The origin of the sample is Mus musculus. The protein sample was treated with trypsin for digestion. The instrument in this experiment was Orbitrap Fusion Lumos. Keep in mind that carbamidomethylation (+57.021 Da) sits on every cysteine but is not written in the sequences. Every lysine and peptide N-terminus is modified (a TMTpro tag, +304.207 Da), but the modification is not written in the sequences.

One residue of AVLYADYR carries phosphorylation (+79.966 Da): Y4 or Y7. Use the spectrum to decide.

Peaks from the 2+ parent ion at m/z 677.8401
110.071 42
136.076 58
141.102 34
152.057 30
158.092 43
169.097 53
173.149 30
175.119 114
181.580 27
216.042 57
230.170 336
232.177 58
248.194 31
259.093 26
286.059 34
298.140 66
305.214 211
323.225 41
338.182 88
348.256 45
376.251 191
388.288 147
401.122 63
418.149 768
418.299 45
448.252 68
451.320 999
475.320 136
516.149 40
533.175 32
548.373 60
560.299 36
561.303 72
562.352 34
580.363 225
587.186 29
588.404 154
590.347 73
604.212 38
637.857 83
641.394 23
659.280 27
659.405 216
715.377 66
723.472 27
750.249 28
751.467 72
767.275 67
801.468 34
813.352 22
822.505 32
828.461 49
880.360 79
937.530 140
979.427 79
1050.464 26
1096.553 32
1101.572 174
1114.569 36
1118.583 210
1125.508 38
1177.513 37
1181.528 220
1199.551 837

The ion evidence from y_2 at 418.149, b_4 at 751.467 and b_6 at 937.530 matches a modified Y7 and not a modification on Y4. The modification is assigned to Y7: AVLYADY[Phospho]R.

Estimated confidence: very strong
Peaks accounted for:
mz,ion
136.076,imm. Y
158.092,y_1-17
175.119,y_1
216.042,imm. Y(ph)
305.214,whole tag
348.256,a_1
376.251,b_1
401.122,y_2-17
418.149,y_2
475.320,b_2
516.149,y_3-17
533.175,y_3
587.186,y_4-17
588.404,b_3
604.212,y_4
723.472,a_4
750.249,y_5-17
751.467,b_4
767.275,y_5
822.505,b_5
880.360,y_6
937.530,b_6
979.427,y_7